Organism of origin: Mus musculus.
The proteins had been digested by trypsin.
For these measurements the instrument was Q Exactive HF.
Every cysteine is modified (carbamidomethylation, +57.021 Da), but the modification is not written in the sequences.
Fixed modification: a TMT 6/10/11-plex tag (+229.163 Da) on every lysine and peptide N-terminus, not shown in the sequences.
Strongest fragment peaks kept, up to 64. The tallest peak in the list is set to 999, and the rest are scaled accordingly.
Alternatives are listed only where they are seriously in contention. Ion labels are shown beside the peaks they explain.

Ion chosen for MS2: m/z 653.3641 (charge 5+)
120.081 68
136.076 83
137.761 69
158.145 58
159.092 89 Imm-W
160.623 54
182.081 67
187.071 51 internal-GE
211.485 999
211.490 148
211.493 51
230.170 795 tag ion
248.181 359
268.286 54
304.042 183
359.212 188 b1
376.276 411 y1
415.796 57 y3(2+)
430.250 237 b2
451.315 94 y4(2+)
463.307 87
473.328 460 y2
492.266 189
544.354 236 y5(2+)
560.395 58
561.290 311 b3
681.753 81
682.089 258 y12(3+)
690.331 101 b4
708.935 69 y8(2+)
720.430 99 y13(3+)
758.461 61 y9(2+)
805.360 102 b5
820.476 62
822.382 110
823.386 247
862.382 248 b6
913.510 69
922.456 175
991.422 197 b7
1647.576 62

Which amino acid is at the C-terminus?
It is lysine (K).

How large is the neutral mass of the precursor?
The value is 3261.784 Da, the product of (m/z − 1.00728) and 5.

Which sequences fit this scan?
EAMEDGEIDGNKVTLDWAKPK (prob. 99%)

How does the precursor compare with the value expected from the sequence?
Error +3.5 ppm vs. calculated m/z 653.3618.

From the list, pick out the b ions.
b1, b2, b3, b4, b5, b6 and b7.

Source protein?
Nucleolin (Ncl, P09405), residues 625 to 645.

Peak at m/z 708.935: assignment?
Ion y8(2+) is the peak at m/z 708.935: the last 8 residues (TLDWAKPK), charge 2+.